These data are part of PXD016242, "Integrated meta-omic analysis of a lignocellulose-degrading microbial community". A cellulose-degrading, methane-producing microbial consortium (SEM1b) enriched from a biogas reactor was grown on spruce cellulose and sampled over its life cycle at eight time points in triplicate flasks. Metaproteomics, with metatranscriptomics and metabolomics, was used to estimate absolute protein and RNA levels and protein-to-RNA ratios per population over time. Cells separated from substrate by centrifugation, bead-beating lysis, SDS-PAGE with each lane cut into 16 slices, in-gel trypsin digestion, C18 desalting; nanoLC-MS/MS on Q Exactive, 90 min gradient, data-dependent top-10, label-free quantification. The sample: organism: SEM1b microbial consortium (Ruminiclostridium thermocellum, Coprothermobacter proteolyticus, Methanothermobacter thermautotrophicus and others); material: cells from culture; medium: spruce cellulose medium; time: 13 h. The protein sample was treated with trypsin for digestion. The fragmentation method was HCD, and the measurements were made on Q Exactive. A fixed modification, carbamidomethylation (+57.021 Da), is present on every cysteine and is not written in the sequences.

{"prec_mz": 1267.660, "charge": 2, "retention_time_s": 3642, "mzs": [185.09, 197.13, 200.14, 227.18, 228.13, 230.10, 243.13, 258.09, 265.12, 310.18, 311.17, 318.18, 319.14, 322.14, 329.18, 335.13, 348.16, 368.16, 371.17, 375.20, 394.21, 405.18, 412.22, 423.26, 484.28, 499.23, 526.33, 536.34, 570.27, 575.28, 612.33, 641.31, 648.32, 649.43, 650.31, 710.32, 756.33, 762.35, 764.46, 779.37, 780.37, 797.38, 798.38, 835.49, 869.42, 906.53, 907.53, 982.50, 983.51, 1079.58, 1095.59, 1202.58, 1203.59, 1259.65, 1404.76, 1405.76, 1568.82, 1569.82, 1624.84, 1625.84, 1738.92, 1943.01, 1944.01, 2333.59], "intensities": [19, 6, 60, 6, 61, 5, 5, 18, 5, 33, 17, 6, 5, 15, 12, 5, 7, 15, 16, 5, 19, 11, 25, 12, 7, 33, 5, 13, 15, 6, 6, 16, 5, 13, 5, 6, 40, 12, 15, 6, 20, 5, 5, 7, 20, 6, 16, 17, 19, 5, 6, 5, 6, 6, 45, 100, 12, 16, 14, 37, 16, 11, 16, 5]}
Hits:
* NITTYGFLGYPCLQAADILIYK (99%)
Modified residues: only the fixed ones
Chemical formula: C119H180N26O33S
Calculated monoisotopic mass: 2533.2927 Da
Explained intensity: 48%
Ions assigned: 310.18 y2, 423.26 y3, 536.34 y4, 649.43 y5, 764.46 y6, 835.49 y7, 906.53 y8, 1404.76 y12, 1624.84 y14, 228.13 b2, 329.18 b3, 650.31 b6, 797.38 b7, 311.17 b3-H2O, 412.22 b4-H2O, 575.28 b5-H2O, 779.37 b7-H2O, 200.14 a2, 318.18 internal GFL, 322.14 internal TYG, 368.16 internal YGF, 371.17 internal PCL, 375.20 internal GFLG, 499.23 internal PCLQ, 570.27 internal PCLQA, 641.31 internal PCLQAA, 798.38 b7 iso1